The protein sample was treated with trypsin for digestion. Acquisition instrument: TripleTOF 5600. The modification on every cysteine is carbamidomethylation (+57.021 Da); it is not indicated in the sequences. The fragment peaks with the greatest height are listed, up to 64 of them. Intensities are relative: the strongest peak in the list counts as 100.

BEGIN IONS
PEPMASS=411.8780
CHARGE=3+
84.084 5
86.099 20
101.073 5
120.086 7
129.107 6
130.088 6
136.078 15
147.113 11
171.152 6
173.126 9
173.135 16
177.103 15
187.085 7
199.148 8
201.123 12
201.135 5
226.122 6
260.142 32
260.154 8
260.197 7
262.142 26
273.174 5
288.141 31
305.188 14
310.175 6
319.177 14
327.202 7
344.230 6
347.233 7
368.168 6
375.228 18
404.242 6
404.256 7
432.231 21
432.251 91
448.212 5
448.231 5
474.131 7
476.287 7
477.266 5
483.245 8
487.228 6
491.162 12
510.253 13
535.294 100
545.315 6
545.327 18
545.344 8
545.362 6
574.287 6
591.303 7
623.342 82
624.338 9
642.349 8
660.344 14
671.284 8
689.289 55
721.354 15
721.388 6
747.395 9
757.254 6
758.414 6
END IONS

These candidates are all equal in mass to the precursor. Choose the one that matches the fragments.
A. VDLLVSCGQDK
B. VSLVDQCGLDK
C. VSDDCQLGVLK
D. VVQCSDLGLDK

Answer: D (VVQCSDLGLDK).

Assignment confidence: 0.99
Peak labels:
432.251	y4
689.289	b6
262.142	y2
86.099	Imm-L/I
545.327	y5
375.228	y3
660.344	y6
147.113	y1
747.395	y7
642.349	y6-18
199.148	b2
671.284	b6-18
327.202	b3
171.152	a2
130.088	y1-17
310.175	b3-17
487.228	b4